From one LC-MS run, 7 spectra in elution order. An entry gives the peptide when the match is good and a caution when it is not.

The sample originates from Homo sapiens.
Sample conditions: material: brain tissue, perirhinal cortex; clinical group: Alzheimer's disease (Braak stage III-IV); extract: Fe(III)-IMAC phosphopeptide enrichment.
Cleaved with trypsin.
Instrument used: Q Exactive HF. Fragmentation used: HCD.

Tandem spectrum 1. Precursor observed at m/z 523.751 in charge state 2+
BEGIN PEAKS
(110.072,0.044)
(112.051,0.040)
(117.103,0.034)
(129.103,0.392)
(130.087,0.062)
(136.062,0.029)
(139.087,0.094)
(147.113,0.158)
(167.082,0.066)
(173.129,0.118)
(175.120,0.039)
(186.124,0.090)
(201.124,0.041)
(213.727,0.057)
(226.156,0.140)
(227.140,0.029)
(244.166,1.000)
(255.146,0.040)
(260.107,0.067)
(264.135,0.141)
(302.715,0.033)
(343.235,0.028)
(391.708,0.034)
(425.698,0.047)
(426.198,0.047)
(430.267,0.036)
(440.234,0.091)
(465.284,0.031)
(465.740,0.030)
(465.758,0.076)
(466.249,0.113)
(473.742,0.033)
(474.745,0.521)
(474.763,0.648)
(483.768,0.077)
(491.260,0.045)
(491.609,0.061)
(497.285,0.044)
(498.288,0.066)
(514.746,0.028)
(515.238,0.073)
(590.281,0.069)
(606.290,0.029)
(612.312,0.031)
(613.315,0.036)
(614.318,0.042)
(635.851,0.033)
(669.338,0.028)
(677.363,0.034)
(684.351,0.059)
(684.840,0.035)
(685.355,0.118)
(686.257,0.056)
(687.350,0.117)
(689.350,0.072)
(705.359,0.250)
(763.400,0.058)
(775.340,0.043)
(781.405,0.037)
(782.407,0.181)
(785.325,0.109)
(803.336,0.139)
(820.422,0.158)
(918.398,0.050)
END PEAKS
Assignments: 147.113 (y(1)), 244.166 (y(2)), 343.235 (y(3)), 430.267 (y(4)), 918.398 (y(8)), 186.124 (b(2)), 803.336 (b(7)), 129.103 (y(1)-H2O), 130.087 (y(1)-NH3), 226.156 (y(2)-H2O), 227.140 (y(2)-NH3), 763.400 (y(7)-H3PO4), 820.422 (y(8)-H3PO4), 255.146 (b(3)-H3PO4), 606.290 (b(6)-H3PO4), 686.257 (b(6)-H2O), 705.359 (b(7)-H3PO4), 785.325 (b(7)-H2O), 775.340 (a(7)), 474.763 (parent-H3PO4²⁺), 514.746 (parent-H2O²⁺), 515.238 (parent-NH3²⁺)
Putative peptide: KGS[Phospho]TYSVPK (75%); alternatively KGST[Phospho]YSVPK (25%)

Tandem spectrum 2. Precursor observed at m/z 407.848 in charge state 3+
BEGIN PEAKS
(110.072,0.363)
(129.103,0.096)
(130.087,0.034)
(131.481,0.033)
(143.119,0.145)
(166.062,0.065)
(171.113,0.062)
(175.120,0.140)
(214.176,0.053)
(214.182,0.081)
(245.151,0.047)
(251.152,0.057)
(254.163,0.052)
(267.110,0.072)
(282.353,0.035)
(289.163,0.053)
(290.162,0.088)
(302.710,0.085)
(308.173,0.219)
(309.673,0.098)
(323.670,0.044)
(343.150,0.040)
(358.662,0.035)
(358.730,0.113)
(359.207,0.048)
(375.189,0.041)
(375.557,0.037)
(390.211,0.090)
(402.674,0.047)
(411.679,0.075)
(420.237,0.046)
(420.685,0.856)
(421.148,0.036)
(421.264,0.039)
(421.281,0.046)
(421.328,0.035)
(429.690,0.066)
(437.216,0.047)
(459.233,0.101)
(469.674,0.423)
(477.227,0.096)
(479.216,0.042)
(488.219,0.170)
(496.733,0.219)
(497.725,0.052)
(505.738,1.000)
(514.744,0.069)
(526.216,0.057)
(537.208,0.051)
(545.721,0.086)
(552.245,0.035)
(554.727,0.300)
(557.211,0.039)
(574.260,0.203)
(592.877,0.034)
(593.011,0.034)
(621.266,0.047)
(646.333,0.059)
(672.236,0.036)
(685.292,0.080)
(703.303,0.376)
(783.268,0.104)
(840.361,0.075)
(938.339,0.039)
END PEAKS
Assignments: 175.120 (y(1)), 289.163 (y(2)), 390.211 (y(3)), 557.211 (y(4)), 672.236 (y(5)), 938.339 (y(7)), 469.674 (y(7)²⁺), 526.216 (y(8)²⁺), 554.727 (y(9)²⁺), 171.113 (b(2)), 459.233 (y(4)-H3PO4), 574.260 (y(5)-H3PO4), 703.303 (y(6)-H3PO4), 783.268 (y(6)-H2O), 840.361 (y(7)-H3PO4), 420.685 (y(7)-H3PO4²⁺), 477.227 (y(8)-H3PO4²⁺), 505.738 (y(9)-H3PO4²⁺), 545.721 (y(9)-H2O²⁺), 143.119 (a(2)), 375.189 (parent-H3PO4³⁺), 251.152 (internal IH), 267.110 (internal HE), 308.173 (internal GIH), 437.216 (internal GIHE), 110.072 (imm(H))
Putative peptide: LGIHEDS[Phospho]TNR (98%)
PTMs: phosphorylation on S7
Bond coverage: 8 of 9

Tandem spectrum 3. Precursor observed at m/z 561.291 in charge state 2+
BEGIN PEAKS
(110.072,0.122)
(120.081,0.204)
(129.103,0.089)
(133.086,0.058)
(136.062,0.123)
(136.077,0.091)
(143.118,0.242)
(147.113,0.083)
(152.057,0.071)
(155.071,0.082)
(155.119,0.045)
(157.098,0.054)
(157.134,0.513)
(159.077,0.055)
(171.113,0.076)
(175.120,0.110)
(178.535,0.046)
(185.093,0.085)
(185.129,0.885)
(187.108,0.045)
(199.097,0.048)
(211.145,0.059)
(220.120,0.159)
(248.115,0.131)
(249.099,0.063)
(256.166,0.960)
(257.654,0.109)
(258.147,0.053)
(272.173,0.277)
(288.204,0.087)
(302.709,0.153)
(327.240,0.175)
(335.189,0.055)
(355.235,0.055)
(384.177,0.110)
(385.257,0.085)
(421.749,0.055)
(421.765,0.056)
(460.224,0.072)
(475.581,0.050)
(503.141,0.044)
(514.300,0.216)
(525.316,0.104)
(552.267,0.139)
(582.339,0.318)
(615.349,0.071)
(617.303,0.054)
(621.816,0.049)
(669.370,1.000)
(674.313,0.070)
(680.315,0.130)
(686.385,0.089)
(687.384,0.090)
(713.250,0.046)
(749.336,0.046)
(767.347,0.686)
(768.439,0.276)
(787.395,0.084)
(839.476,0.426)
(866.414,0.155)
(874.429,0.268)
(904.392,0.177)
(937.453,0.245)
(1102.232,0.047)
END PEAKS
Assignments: 175.120 (y(1)), 272.173 (y(2)), 385.257 (y(3)), 680.315 (y(6)), 767.347 (y(7)), 384.177 (y(7)²⁺), 866.414 (y(8)), 937.453 (y(9)), 185.129 (b(2)), 256.166 (b(3)), 355.235 (b(4)), 525.316 (y(5)-H3PO4), 582.339 (y(6)-H3PO4), 669.370 (y(7)-H3PO4), 749.336 (y(7)-H2O), 335.189 (y(7)-H3PO4²⁺), 768.439 (y(8)-H3PO4), 839.476 (y(9)-H3PO4), 460.224 (y(9)-H2O²⁺), 157.134 (a(2)), 327.240 (a(4)), 143.118 (internal AV-CO), 171.113 (internal AV), 187.108 (internal VS), 211.145 (internal LP), 258.147 (internal AVS)
Putative peptide: ALAVSGGT[Phospho]LPR (99%)
PTMs: phosphorylation on T8
Bond coverage: 7 of 10

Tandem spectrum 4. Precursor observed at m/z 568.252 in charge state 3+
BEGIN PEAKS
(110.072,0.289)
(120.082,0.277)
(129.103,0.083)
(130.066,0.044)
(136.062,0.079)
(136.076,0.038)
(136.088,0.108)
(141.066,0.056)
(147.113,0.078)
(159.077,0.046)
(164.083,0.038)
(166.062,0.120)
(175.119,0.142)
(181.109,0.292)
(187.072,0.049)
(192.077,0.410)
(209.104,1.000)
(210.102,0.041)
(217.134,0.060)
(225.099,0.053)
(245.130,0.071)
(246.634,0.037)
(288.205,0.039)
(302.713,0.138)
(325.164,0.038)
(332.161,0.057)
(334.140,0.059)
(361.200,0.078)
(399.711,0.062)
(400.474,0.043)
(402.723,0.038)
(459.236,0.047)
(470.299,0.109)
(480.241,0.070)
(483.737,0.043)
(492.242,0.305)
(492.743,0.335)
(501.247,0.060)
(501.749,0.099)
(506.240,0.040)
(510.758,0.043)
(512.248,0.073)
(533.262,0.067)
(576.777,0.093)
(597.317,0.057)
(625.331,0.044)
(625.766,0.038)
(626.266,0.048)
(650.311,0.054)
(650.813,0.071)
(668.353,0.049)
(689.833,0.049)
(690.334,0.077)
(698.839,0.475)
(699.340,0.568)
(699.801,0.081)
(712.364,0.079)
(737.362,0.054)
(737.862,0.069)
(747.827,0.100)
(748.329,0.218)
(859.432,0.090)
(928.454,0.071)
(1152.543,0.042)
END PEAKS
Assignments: 175.119 (y(1)), 288.205 (y(2)), 625.331 (y(5)), 712.364 (y(6)), 859.432 (y(7)), 625.766 (y(10)²⁺), 747.827 (y(12)²⁺), 209.104 (b(2)), 928.454 (y(8)-H3PO4), 533.262 (y(9)-H3PO4²⁺), 1152.543 (y(10)-H3PO4), 576.777 (y(10)-H3PO4²⁺), 650.311 (y(11)-H3PO4²⁺), 698.839 (y(12)-H3PO4²⁺), 181.109 (a(2)), 217.134 (internal PF-CO), 225.099 (internal SH), 245.130 (internal PF), 332.161 (internal PFS), 110.072 (imm(H)), 120.082 (imm(F)), 136.076 (imm(Y)), 626.266 (y(10)²⁺ 13C), 650.813 (y(11)-H3PO4²⁺ 13C), 699.340 (y(12)-H3PO4²⁺ 13C)
Putative peptide: AHPFSHS[Phospho]FSSYSIR (95%)
PTMs: phosphorylation on S7
Bond coverage: 7 of 13

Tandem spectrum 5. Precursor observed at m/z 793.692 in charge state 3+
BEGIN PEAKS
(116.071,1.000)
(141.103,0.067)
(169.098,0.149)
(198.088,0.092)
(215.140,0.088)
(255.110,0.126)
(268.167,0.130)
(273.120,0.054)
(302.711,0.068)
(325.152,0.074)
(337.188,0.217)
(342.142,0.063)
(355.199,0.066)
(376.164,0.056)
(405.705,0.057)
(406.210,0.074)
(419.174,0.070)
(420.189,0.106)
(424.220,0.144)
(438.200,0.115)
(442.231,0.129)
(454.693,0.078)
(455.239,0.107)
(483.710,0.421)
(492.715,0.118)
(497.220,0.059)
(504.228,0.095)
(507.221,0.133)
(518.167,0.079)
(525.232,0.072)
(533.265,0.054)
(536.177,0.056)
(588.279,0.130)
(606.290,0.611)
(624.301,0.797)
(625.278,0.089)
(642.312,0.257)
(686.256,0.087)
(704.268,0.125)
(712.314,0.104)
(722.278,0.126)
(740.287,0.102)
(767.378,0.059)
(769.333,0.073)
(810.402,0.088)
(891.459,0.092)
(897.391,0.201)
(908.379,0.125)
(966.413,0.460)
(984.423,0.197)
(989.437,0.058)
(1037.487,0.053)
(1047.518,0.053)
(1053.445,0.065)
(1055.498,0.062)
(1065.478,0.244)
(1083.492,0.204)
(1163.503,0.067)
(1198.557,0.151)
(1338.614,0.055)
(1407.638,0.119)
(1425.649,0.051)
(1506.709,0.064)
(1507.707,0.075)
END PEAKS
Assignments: 116.071 (y(1)), 215.140 (y(2)), 1198.557 (y(12)), 740.287 (b(7)), 908.379 (b(9)), 1083.492 (y(11)-H2O), 536.177 (b(5)-H2O), 642.312 (b(7)-H3PO4), 722.278 (b(7)-H2O), 810.402 (b(9)-H3PO4), 989.437 (b(10)-H2O), 1163.503 (b(12)-H2O), 255.110 (internal QSG-H2O), 268.167 (internal VPA), 273.120 (internal QSG), 355.199 (internal SVPA), 442.231 (internal PAVSS), 497.220 (internal PPMGN), 625.278 (internal PPMGNQ)
Putative peptide: SS[Phospho]PTTSVPAVSSPPMGNQSGQSVP (40%); alternatively SSPTT[Phospho]SVPAVSSPPMGNQSGQSVP (5%); alternatively SSPT[Phospho]TSVPAVSSPPMGNQSGQSVP (5%); alternatively S[Phospho]SPTTSVPAVSSPPMGNQSGQSVP (5%)

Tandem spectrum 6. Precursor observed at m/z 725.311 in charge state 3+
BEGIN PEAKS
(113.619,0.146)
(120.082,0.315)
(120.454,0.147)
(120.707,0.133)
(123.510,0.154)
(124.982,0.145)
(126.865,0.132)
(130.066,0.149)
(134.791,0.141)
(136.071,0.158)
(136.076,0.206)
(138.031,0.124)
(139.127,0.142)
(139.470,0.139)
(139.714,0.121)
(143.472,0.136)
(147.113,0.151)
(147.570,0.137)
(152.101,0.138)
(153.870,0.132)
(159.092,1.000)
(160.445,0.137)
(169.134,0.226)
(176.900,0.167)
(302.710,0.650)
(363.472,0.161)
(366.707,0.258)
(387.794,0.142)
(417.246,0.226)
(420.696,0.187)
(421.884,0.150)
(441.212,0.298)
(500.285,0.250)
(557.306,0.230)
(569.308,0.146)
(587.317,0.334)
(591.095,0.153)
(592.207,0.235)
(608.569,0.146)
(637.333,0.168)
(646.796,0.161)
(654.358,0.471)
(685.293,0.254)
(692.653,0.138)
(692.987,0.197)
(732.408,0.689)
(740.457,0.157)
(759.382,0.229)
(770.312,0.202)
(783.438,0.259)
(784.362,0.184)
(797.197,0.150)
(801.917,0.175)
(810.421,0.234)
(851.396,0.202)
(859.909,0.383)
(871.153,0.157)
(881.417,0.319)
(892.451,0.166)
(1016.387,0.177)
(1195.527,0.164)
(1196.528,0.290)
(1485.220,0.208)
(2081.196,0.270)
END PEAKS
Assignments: 417.246 (y(3)), 685.293 (y(5)), 784.362 (y(6)), 881.417 (y(7)), 441.212 (y(7)²⁺), 500.285 (y(4)-H3PO4), 587.317 (y(5)-H3PO4), 783.438 (y(7)-H3PO4), 1195.527 (b(10)-H3PO4), 646.796 (b(11)-H3PO4²⁺), 692.653 (parent-H3PO4³⁺), 120.082 (imm(F)), 159.092 (imm(W)), 692.987 (parent-H3PO4³⁺ 13C)
Putative peptide: DGWNQNHFIT[Phospho]PVST[Phospho]LER (85%); alternatively DGWNQNHFIT[Phospho]PVS[Phospho]TLER (5%)
PTMs: phosphorylation on T10 and phosphorylation on T14
Bond coverage: 4 of 16

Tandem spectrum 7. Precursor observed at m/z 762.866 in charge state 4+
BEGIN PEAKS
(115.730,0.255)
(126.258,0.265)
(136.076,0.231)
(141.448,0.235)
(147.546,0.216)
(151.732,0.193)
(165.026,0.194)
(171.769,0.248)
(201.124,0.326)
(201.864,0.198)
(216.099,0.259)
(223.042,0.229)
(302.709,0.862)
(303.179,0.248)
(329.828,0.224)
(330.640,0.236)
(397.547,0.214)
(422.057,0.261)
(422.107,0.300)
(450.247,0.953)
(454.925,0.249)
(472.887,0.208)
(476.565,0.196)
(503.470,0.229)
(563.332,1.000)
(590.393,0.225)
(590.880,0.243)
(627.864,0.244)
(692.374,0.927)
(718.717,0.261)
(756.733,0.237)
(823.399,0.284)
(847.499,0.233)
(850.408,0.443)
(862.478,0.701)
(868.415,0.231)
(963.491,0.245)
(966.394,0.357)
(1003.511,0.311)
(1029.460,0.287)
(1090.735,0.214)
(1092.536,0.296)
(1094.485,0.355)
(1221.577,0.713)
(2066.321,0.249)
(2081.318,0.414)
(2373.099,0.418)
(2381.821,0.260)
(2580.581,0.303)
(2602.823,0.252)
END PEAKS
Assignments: 303.179 (y(2)), 450.247 (y(3)), 563.332 (y(4)), 692.374 (y(5)), 862.478 (y(7)), 201.124 (b(2)), 966.394 (b(9)), 1029.460 (b(19)²⁺), 868.415 (b(9)-H3PO4)
Putative peptide: SLSSS[Phospho]PQAQPPRPAELSDEEVAELFQR (55%); alternatively SLS[Phospho]SSPQAQPPRPAELSDEEVAELFQR (15%); alternatively SLSS[Phospho]SPQAQPPRPAELSDEEVAELFQR (15%)